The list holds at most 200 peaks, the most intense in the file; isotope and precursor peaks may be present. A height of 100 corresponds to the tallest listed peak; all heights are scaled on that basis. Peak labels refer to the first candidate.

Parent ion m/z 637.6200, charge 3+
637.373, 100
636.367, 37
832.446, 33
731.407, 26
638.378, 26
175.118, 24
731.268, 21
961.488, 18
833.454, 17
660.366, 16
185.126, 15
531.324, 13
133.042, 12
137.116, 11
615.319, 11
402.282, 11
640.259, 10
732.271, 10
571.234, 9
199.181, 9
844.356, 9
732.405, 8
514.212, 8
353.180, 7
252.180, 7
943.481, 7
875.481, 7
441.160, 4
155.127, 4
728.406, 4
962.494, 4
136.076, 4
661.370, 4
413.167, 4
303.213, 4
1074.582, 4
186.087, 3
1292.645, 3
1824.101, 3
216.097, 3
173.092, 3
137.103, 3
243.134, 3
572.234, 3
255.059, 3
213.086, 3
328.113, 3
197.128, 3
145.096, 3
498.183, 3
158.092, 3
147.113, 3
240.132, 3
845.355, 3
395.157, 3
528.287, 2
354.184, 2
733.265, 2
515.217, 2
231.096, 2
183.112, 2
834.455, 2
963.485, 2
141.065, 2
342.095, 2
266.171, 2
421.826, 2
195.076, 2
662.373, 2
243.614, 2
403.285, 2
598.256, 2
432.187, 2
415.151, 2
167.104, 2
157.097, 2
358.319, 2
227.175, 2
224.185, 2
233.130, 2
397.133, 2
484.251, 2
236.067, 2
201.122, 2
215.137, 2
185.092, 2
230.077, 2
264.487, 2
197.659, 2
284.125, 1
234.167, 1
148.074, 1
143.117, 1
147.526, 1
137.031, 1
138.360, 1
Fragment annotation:
175.12 y1 +R
303.21 y2 +K
402.28 y3 +V
531.32 y4 +E
266.17 y4++
660.37 y5 +E
731.41 y6 +A
832.45 y7 +T
961.49 y8 +E
1074.58 y9 +L
158.09 y1-NH3
943.48 y8-H2O
133.04 immonium C(cam)
403.29 y3 isotope
661.37 y5 isotope
662.37 y5 2nd isotope
732.41 y6 isotope
833.45 y7 isotope
834.46 y7 2nd isotope
962.49 y8 isotope
What it could be:
- [+42.0106]-M[+15.9949]EDSVGC[+57.0215]LETAEEVKR, 99%
PTMs: acetylation on the N-terminus, oxidation on M1 and carbamidomethylation on C7; Monoisotopic mass: 1909.8397 Da; Precursor mass error: -0.8 ppm; Explained intensity: 32%; Protein match: Myosin-9 (MYH9, P35579); Position in protein: 1373-1388; Species: Homo sapiens

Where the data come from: The biological source of the sample is Homo sapiens. Sample conditions: method: SILAC spike-in standard, Q Exactive LC-MS/MS. Enzyme: trypsin. Fragmentation method: HCD.